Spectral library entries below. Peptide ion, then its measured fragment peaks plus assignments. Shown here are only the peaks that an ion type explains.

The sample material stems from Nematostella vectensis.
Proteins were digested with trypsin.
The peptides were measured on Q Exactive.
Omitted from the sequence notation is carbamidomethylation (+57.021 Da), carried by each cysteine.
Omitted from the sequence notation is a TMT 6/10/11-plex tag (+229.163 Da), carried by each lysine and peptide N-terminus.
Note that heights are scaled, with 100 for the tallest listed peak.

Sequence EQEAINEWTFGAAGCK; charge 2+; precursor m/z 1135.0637
	120.08 <5> <imm(F)>
	230.17 <39> <cleaved tag>
	331.22 <12> <a1>
	359.21 <36> <b1>
	376.27 <6> <y1>
	536.31 <16> <y2>
	616.31 <100> <b3>
	687.35 <64> <b4>
	772.43 <6> <a5>
	800.43 <62> <b5>
	1126.55 <5> <parent-NH3++>
	1355.66 <7> <y10>
Conf.: good

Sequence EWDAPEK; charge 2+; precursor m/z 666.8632
	102.06 <2> <imm(E)>
	230.17 <100> <cleaved tag>
	331.22 <25> <a1>
	359.21 <53> <b1>
	376.27 <37> <y1>
	505.32 <4> <y2>
	545.29 <12> <b2>
	602.37 <51> <y3>
	660.32 <92> <b3>
	673.41 <68> <y4>
	731.35 <31> <b4>
	788.43 <13> <y5>
	929.45 <2> <a6>
	957.45 <6> <b6>
	974.51 <17> <y6>
Conf.: firm

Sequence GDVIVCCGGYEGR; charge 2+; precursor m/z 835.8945
	112.09 <9> <imm(R-NH3)>
	133.04 <12> <imm(C(cam))>
	136.08 <26> <imm(Y)>
	158.09 <15> <y1-NH3>
	175.12 <22> <y1>
	215.11 <8> <y2-NH3>
	230.17 <100> <cleaved tag>
	232.14 <45> <y2>
	275.08 <5> <internal CGG>
	287.19 <8> <b1>
	402.22 <72> <b2>
	473.29 <8> <a3>
	501.28 <36> <b3>
	586.37 <7> <a4>
	614.37 <37> <b4>
	638.29 <7> <y6>
	713.44 <28> <b5>
	798.32 <6> <y7>
	873.47 <8> <b6>
	958.35 <10> <y8>
	1057.42 <13> <y9>
	1147.54 <8> <b9>
	1170.50 <7> <y10>
	1269.57 <12> <y11>
Conf.: firm

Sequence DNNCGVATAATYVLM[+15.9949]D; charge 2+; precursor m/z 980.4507
	136.08 <54> <imm(Y)>
	155.08 <7> <internal AT-H2O>
	173.09 <10> <internal AT>
	213.16 <4> <internal VL>
	217.08 <32> <y2-CH4SO>
	226.12 <16> <internal ATA-H2O>
	230.17 <25> <cleaved tag>
	235.14 <5> <internal YV-CO>
	237.12 <5> <internal TY-CO>
	244.13 <5> <internal ATA>
	261.13 <20> <internal LM[+15.9949]>
	263.07 <8> <y2-H2O>
	263.14 <7> <internal YV>
	265.12 <12> <internal TY>
	281.08 <73> <y2>
	330.16 <18> <y3-CH4SO>
	345.20 <8> <b1>
	364.19 <4> <internal TYV>
	376.15 <5> <y3-H2O>
	394.16 <30> <y3>
	459.24 <5> <b2>
	733.31 <16> <b4>
	790.33 <31> <b5>
	861.40 <23> <a6>
	889.40 <100> <b6>
	960.44 <44> <b7>
	1043.47 <67> <b8-H2O>
	1061.49 <58> <b8>
	1114.51 <69> <b9-H2O>
	1132.52 <29> <b9>
	1203.56 <22> <b10>
	1286.60 <35> <b11-H2O>
	1304.60 <16> <b11>
	1449.66 <9> <b12-H2O>
	1467.67 <9> <b12>
	1566.72 <7> <b13>
Conf.: firm

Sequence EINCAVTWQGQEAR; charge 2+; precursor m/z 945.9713
	101.07 <10> <imm(Q)>
	112.09 <11> <imm(R-NH3)>
	158.09 <15> <y1-NH3>
	175.12 <69> <y1>
	229.13 <9> <y2-NH3>
	230.17 <100> <cleaved tag>
	246.16 <34> <y2>
	331.22 <36> <a1>
	359.21 <90> <b1>
	444.30 <16> <a2>
	472.30 <32> <b2>
	560.28 <14> <y5>
	586.34 <23> <b3>
	688.34 <11> <y6>
	718.37 <14> <a4>
	746.37 <26> <b4>
	789.41 <12> <a5>
	817.41 <40> <b5>
	874.41 <15> <y7>
	916.47 <47> <b6>
	975.46 <27> <y8>
	999.51 <14> <b7-H2O>
	1017.52 <27> <b7>
	1074.53 <16> <y9>
	1145.56 <21> <y10>
	1305.60 <21> <y11>
	1331.65 <10> <b9>
	1419.64 <40> <y12>
	1532.72 <40> <y13>
Conf.: firm

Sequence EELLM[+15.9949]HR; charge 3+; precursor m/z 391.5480
	102.06 <11> <imm(E)>
	110.07 <20> <imm(H)>
	112.09 <4> <imm(R-NH3)>
	158.09 <5> <y1-NH3>
	230.17 <9> <cleaved tag>
	294.17 <3> <y2-H2O>
	312.18 <32> <y2>
	331.22 <6> <a1>
	359.21 <30> <b1>
	395.21 <56> <y3-CH4SO>
	442.18 <1> <y3-NH3>
	459.21 <20> <y3>
	460.26 <18> <a2>
	470.24 <1> <b2-H2O>
	488.25 <100> <b2>
	508.30 <3> <y4-CH4SO>
	572.30 <8> <y4>
	573.34 <13> <a3>
	583.33 <3> <b3-H2O>
	601.34 <46> <b3>
	621.38 <2> <y5-CH4SO>
	686.43 <2> <a4>
	714.42 <8> <b4>
Conf.: firm